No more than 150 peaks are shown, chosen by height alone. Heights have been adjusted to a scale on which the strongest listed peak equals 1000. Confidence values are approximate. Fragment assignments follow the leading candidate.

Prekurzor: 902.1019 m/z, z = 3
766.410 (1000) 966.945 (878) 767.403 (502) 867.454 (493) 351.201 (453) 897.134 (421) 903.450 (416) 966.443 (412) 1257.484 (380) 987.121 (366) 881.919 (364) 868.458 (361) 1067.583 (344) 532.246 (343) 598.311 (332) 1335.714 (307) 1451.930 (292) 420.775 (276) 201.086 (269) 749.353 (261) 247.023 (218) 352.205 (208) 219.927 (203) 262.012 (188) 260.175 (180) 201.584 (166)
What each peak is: 201.086 = b2, 598.311 = y6, 766.410 = y8, 867.454 = y9, 868.458 = y9 isotope, 1067.583 = y11, 1257.484 = b12
Peptide matches:
- AESSPDEDEPAELPAVTVTPAPAPDAK | toss-up
Neutral mass: 2703.284 Da

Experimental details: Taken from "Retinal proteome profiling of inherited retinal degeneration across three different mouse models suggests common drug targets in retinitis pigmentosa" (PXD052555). Species of origin: Mus musculus. The digest was prepared with trypsin. Spectra were acquired by HCD fragmentation; the instrument was Q Exactive.